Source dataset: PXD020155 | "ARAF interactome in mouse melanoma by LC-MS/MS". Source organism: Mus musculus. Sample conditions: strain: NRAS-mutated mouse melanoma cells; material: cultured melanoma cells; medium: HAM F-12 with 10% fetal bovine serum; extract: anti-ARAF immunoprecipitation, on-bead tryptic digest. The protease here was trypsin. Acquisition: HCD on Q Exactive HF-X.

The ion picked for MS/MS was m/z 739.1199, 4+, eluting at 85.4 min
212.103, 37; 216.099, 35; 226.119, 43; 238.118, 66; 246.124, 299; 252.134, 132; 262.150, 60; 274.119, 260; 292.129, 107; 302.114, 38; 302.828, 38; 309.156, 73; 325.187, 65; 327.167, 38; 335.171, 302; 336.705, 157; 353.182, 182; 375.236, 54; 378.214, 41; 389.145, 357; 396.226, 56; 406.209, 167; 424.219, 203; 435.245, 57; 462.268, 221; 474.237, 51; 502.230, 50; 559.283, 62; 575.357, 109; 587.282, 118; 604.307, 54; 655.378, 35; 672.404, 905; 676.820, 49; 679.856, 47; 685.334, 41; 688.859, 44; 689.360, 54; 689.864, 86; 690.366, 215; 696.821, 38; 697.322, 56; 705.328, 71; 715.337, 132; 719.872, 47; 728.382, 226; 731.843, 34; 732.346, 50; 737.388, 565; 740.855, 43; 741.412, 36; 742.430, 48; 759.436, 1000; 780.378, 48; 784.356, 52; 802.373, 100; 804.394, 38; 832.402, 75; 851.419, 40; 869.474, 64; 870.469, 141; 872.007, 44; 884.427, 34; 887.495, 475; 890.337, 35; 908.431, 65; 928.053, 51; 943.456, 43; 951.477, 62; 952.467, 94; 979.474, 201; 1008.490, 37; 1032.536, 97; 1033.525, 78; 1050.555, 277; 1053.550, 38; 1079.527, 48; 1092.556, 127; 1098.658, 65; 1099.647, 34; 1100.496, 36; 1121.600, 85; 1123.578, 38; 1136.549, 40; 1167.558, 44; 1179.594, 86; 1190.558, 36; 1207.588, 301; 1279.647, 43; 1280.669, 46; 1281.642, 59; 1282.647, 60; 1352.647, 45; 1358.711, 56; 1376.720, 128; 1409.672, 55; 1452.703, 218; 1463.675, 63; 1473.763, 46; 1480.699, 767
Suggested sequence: SWDIFFRNTNAGAPPGTAYQSPLSLSR
How sure: 0.99
Formula: C133H197N37O40
Theoretical neutral mass: 2952.4519 Da
Cleavages seen: 19 of 26
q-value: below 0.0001
From protein: 2-oxoglutarate dehydrogenase complex component E1 (Ogdh, Q60597)
Residues: 75-101
Neutral mass: 2952.450 Da
Identified fragments: NT internal = 216.099 | GAP internal = 226.119 | a2 = 246.124 | PPG internal = 252.134 | y2 = 262.150 | b2 = 274.119 | YQ internal = 292.129 | WD internal = 302.114 | PGTA internal = 327.167 | y6 2+ = 336.705 | PPGT internal = 353.182 | y3 = 375.236 | b3 = 389.145 | PPGTA internal = 424.219 | y8-H2O 2+ = 435.245 | y4 = 462.268 | a4 = 474.237 | b4 = 502.230 | y5 = 575.357 | PPGTAY internal = 587.282 | y6-NH3 = 655.378 | y6 = 672.404 | b11 2+ = 676.820 | y13-H2O 2+ = 679.856 | y13 2+ = 688.859 | y13 2+ iso1 = 689.360 | y13 2+ iso2 = 689.864 | b12-NH3 2+ = 696.821 | b12-NH3 2+ iso1 = 697.322 | b12 2+ = 705.328 | y14-H2O 2+ = 728.382 | b13-H2O 2+ = 731.843 | b13-NH3 2+ = 732.346 | y14 2+ = 737.388 | b13 2+ = 740.855 | y7-H2O = 741.412 | y7 = 759.436 | b14-H2O 2+ = 780.378 | y8-H2O = 869.474 | y8-NH3 = 870.469 | y8 = 887.495 | b17-NH3 2+ = 908.431 | b18-H2O 2+ = 943.456 | b7 = 952.467 | y9-H2O = 1032.536 | y9-NH3 = 1033.525 | y9 = 1050.555 | y10 = 1121.600 | b9 = 1167.558 | y12 = 1279.647 | b11 = 1352.647 | y13-H2O = 1358.711 | y13 = 1376.720 | b12 = 1409.672 | a13 = 1452.703 | b13-NH3 = 1463.675 | y14 = 1473.763 | b13 = 1480.699